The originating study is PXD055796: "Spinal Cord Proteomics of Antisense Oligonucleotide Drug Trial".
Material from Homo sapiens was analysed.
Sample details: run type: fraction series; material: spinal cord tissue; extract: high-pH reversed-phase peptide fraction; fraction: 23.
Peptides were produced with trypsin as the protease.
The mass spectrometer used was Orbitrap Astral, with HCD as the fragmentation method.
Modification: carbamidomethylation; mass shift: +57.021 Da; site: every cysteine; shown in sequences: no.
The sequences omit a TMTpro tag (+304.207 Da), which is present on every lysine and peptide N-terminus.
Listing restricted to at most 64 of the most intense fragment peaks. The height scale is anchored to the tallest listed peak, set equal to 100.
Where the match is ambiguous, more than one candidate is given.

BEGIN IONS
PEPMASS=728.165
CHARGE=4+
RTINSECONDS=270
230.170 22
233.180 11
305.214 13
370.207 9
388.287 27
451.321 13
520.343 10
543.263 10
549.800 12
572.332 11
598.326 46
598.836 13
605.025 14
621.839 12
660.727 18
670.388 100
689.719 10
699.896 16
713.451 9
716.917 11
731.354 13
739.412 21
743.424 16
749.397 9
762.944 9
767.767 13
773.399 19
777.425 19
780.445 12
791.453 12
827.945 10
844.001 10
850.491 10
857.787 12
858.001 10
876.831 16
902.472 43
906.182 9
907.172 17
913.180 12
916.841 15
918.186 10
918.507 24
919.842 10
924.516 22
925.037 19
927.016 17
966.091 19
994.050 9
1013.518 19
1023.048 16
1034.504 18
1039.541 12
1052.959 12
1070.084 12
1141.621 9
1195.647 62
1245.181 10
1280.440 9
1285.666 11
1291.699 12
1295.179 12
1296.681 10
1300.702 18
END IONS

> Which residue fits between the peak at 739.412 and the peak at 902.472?
With a residue mass of 163.063, tyrosine (Y) matches the gap of 163.060.

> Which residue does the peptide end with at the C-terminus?
Lysine, symbol K.

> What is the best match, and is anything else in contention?
MKPDDSKPPVYGACK
Estimated probability: 99%
Other possibilities: nothing close

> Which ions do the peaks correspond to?
305.214 = intact tag | 370.207 = y4²⁺ | 451.321 = y1 | 549.800 = y7²⁺ | 572.332 = b7³⁺ | 598.326 = b5²⁺ | 739.412 = y4 | 743.424 = b12³⁺ | 858.001 = b7²⁺ | 902.472 = y5 | 1141.621 = b13-NH3²⁺ | 1195.647 = b5

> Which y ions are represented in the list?
y1, y4, y5 and y7.

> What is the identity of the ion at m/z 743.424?
The signal at m/z 743.424 is annotated b12³⁺: the first 12 residues (MKPDDSKPPVYG), charge 3+.